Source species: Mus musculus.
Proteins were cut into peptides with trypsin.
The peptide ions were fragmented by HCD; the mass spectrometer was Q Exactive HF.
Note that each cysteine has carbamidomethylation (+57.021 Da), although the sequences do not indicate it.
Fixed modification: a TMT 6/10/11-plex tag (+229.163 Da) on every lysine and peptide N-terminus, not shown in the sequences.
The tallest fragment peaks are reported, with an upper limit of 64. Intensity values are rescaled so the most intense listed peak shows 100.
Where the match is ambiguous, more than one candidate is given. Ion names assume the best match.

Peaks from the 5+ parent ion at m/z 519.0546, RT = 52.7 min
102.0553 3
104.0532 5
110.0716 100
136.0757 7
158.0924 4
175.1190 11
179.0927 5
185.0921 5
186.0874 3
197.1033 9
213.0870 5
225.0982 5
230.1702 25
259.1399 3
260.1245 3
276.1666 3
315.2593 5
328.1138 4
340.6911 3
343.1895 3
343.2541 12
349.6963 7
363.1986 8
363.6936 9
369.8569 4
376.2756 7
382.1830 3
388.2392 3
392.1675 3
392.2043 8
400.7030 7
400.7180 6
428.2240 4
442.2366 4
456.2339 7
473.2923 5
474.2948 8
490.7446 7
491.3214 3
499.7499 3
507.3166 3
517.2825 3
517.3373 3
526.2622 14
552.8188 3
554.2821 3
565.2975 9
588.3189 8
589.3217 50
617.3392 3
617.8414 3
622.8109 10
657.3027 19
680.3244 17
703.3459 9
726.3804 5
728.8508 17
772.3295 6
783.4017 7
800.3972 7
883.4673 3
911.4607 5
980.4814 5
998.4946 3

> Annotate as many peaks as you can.
  104.0532 imm. M
  110.0716 imm. H
  136.0757 imm. Y
  158.0924 y1-17
  175.1190 y1
  185.0921 internal PD-28
  186.0874 internal GQ
  197.1033 internal SH-28
  213.0870 internal PD
  225.0982 internal SH
  230.1702 cleaved tag
  259.1399 y2-17
  276.1666 y2
  315.2593 a1
  328.1138 internal PDD
  343.2541 b1
  363.1986 y3
  363.6936 b4^2+
  392.2043 b5^2+
  456.2339 b6^2+
  473.2923 internal DK
  474.2948 b2
  490.7446 b7-18^2+
  499.7499 b7^2+
  526.2622 y4
  565.2975 y7^2+
  588.3189 internal DDK
  589.3217 b3
  622.8109 y8^2+
  657.3027 y5
  680.3244 y9^2+
  703.3459 internal DDKD
  726.3804 b4
  728.8508 y10^2+
  772.3295 y6
  783.4017 b5
  800.3972 internal PDDKD
  883.4673 a6
  911.4607 b6
  980.4814 b7-18
  998.4946 b7

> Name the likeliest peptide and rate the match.
LMDHGQSHPDDKDMYSTR (confidence 99%)